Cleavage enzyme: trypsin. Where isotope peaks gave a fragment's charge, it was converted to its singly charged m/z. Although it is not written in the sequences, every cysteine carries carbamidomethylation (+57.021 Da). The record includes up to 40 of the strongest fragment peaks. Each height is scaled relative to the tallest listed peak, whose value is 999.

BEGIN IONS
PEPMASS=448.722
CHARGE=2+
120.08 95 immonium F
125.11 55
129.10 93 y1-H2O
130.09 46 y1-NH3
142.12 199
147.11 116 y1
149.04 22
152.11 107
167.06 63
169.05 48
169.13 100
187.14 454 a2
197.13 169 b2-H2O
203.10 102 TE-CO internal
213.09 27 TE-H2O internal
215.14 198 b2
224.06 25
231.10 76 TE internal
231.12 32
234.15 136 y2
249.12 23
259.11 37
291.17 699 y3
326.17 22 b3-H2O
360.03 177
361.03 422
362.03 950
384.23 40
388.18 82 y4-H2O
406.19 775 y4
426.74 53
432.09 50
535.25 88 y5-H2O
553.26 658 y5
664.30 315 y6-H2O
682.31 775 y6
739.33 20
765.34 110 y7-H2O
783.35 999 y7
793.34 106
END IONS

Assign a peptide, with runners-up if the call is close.
LTEFN[+0.9840]GSK (prob. 99%)

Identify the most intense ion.
The peak at m/z 783.35 is y7: the last 7 residues (TEFNGSK), charge 1+.

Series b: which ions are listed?
b2.